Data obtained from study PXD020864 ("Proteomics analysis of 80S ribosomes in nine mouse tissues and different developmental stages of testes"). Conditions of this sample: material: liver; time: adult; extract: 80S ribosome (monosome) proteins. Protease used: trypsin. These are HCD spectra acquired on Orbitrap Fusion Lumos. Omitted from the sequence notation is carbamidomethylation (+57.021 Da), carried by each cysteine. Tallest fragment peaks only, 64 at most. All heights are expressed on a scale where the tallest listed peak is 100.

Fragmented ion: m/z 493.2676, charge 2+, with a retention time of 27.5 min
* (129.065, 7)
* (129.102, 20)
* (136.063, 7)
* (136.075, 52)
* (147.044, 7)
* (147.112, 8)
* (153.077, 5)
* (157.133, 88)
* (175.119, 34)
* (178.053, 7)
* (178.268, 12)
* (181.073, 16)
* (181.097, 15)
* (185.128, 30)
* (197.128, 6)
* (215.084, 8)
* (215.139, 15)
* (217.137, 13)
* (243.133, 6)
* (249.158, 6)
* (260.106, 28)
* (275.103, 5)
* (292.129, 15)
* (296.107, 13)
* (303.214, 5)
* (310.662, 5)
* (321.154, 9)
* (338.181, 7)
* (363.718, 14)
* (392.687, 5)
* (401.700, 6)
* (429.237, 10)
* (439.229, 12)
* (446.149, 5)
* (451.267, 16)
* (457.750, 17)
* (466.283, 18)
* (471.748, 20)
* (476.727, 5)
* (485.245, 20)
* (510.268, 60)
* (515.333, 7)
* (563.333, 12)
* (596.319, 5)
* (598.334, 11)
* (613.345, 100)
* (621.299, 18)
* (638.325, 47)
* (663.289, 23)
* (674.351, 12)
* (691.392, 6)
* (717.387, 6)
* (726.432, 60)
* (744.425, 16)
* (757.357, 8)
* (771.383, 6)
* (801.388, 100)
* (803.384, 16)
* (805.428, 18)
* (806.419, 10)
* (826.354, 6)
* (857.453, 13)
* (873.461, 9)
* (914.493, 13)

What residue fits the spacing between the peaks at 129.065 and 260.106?
The interval measures 131.041 and matches methionine (M), residue mass 131.040.

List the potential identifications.
AGMIFYRK
Estimated confidence: 99%
Alternatives: nothing close

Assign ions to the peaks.
129.065: b2; 129.102: y1-H2O; 136.075: imm(Y); 147.112: y1; 260.106: b3; 303.214: y2; 363.718: y5++; 429.237: y6++; 457.750: y7++; 596.319: y4-NH3; 613.345: y4; 726.432: y5; 914.493: y7

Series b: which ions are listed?
b2 and b3.

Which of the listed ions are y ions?
y1, y2, y4, y5, y6 and y7.

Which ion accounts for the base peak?
m/z: 613.345 | Ion: y4 | Description: the last 4 residues (FYRK), charge 1+